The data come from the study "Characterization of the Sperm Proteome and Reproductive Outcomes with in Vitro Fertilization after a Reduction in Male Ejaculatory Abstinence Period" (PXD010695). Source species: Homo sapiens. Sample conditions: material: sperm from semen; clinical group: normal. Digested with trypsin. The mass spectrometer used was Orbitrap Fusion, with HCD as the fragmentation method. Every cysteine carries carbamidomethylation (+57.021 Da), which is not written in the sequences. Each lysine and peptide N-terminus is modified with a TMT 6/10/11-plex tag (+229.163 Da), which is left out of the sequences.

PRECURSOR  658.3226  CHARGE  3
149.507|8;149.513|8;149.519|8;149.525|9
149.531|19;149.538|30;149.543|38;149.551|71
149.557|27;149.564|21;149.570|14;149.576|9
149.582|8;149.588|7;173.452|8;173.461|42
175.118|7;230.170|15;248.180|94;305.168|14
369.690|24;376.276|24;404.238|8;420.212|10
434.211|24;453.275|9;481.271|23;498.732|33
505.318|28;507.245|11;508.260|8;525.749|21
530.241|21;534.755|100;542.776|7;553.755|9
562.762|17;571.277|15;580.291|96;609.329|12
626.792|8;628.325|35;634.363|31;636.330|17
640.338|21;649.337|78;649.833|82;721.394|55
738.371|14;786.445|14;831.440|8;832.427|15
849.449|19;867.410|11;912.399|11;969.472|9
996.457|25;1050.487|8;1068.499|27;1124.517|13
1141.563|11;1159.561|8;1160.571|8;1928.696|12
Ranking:
* NHQEEEQQSEEK (confidence 99%)
PTMs: only the fixed ones
Calculated monoisotopic mass: 1971.9540 Da
Backbone bonds with an ion: 10 of 11
Residues the ladder does not order: N1-H2
Assigned peaks:
376.276,y1+
505.318,y2+
634.363,y3+
721.394,y4+
849.449,y5+
481.271,b2+
609.329,b3+
305.168,b3++
738.371,b4+
369.690,b4++
867.410,b5+
434.211,b5++
996.457,b6+
498.732,b6++
1124.517,b7+
562.762,b7++
626.792,b8++
831.440,y5-H2O+
832.427,y5-NH3+
553.755,b7-H2O++
453.275,a2+
230.170,intact tag